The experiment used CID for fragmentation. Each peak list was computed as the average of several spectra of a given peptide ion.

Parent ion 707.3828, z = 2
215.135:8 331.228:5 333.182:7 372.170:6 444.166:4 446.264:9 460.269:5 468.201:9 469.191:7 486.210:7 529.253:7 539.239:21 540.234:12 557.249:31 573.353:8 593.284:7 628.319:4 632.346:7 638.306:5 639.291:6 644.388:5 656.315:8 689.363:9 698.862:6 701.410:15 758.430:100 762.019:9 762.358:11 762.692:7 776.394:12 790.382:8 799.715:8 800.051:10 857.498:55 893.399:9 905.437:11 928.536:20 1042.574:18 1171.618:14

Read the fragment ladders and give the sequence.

The precursor at m/z 707.3828, charge 2+, has a neutral mass of 1412.751 Da.

y series read C-terminus first; origin at water plus a proton (19.018):
y? 331.228: +312.210 = possibly R + R
y? 460.269: +129.041 = E
y? 573.353: +113.084 = L/I
y? 644.388: +71.035 = A
y? 701.410: +57.022 = G
y? 758.430: +57.020 = G
y? 857.498: +99.068 = V
y? 928.536: +71.038 = A
y? 1042.574: +114.038 = N
y? 1171.618: +129.044 = E
Taking the last y ion from MH+ leaves 242.14 = maybe E + L/I, or K + N; order not shown

Stepping through the b ions from the N-terminus, beginning from a proton (1.007):
b? 372.170: +371.163 = a gap (residues unknown)
b? 486.210: +114.040 = N
b? 557.249: +71.039 = A
b? 656.315: +99.066 = V

That gives [242.14 Da]ENAVGGALE[312.210 Da]; these steps do not settle the rest. Mass does not tell L from I, so L stands for either.

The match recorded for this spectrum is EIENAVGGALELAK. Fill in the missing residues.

EI accounts for the 242.14 gap (calc. 242.127).
LAK accounts for the 312.210 gap (calc. 312.216).
Total: 1412.751 Da calculated, 1412.751 Da from the precursor.

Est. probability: 99%
What each peak is:
- y3, 331.228
- y4, 460.269
- y5, 573.353
- y6, 644.388
- y7, 701.410
- y8, 758.430
- y9, 857.498
- y10, 928.536
- y11, 1042.574
- y12, 1171.618
- b3, 372.170
- b4, 486.210
- b5, 557.249
- b6, 656.315
- b4-H2O, 468.201
- b4-NH3, 469.191
- b5-H2O, 539.239
- b6-H2O, 638.306
- b6-NH3, 639.291
- a2, 215.135
- a5, 529.253
- a6, 628.319
- p-NH3^2, 698.862
- b5-H2O 13C, 540.234